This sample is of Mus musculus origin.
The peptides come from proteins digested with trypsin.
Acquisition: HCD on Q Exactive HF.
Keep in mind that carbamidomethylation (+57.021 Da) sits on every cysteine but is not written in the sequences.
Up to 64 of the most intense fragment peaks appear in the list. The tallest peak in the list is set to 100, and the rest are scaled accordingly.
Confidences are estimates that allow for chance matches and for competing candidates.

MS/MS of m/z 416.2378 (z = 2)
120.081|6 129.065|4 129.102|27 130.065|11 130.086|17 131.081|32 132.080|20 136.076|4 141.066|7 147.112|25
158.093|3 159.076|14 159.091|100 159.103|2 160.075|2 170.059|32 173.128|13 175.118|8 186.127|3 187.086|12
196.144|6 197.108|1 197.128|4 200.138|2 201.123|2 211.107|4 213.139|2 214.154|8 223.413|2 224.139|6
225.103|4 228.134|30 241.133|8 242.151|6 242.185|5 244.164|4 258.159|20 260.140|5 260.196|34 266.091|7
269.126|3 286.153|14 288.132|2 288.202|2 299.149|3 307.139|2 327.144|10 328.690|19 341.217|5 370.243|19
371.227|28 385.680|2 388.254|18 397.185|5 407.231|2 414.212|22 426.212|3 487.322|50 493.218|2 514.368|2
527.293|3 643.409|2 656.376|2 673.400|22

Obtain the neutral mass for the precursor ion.
830.461 Da = 2 × (m/z − 1.00728).

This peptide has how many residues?
Residue count: 7.

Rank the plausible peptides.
{"GTWVQLK": "99%"}

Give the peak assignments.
{"159.09": "imm. W", "487.32": "y4", "260.20": "y2", "131.08": "a2", "228.13": "internal-VQ", "371.23": "y3-NH3", "129.10": "y1-H2O", "147.11": "y1", "414.21": "internal-WVQ", "673.40": "y5", "258.16": "internal-WV-CO", "370.24": "y3-H2O", "328.69": "y5-NH3^2", "388.25": "y3", "130.09": "y1-NH3", "159.08": "b2", "286.15": "internal-WV", "327.14": "b3-H2O", "214.15": "internal-QL-CO", "141.07": "b2-H2O", "242.15": "internal-QL", "341.22": "internal-VQL", "260.14": "internal-TW-CO", "242.19": "y2-H2O", "244.16": "y4^2", "426.21": "b4-H2O", "527.29": "internal-WVQL", "656.38": "y5-NH3", "288.13": "internal-TW", "407.23": "prec-H2O^2", "200.14": "internal-VQ-CO"}

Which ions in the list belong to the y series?
y1, y2, y3, y4 and y5.

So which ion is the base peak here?
The peak at m/z 159.091 belongs to imm. W, i.e. the immonium ion of tryptophan.

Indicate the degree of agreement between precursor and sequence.
Compared with the calculated m/z (416.2398), the error amounts to -4.8 ppm.

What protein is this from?
Large ribosomal subunit protein eL21 (Rpl21, O09167), residues 123 to 129.